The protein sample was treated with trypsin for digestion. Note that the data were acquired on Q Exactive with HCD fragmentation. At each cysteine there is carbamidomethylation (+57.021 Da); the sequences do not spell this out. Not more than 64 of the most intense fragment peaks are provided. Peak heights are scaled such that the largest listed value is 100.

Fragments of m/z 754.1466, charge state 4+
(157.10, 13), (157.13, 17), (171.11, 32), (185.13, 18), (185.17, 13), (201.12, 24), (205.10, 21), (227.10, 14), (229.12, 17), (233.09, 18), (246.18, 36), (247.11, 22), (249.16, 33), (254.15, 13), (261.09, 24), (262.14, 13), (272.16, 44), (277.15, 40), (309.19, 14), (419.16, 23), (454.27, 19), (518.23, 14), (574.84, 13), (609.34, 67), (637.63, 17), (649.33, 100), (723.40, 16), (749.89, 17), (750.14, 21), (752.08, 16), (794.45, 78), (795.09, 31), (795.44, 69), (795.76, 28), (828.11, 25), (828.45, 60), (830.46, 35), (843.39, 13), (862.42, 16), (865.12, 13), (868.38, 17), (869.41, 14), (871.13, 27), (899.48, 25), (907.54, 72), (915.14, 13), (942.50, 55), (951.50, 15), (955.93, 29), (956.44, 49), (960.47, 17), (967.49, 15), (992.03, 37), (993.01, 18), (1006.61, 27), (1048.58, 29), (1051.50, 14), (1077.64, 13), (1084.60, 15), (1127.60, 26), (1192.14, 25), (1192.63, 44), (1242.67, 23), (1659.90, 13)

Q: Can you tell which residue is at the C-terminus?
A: Lysine (K)

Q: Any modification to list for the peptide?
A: Negative.

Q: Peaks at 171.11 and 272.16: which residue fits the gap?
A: Taking the difference yields 101.05, in agreement with threonine (T), residue mass 101.05.

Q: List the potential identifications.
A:
#1 IGTMEVESALVSHPDVAEAAVIGKPHEVK, very high, 99%

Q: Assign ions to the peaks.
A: 157.13 is internal-AL-CO, 171.11 is b2, 185.13 is internal-AL, 201.12 is internal-EV-CO, 205.10 is internal-TM-CO, 229.12 is internal-EV, 233.09 is internal-TM, 246.18 is y2, 254.15 is b3-H2O, 261.09 is internal-ME, 272.16 is b3, 419.16 is internal-GTME, 454.27 is y8(2+), 574.84 is y11(2+), 609.34 is y5, 749.89 is parent-NH3(4+), 750.14 is parent-NH3(4+) isotope, 752.08 is y22(3+), 794.45 is y7, 795.09 is y23(3+), 828.11 is y24(3+), 828.45 is y24(3+) isotope, 830.46 is y16(2+), 871.13 is y25(3+), 907.54 is y8, 942.50 is y18(2+), 967.49 is y28(3+), 992.03 is y19(2+), 1006.61 is y9, 1048.58 is y20(2+), 1077.64 is y10, 1127.60 is y22(2+), 1192.14 is y23(2+), 1659.90 is y16

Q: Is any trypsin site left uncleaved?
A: Missed cleavages: none.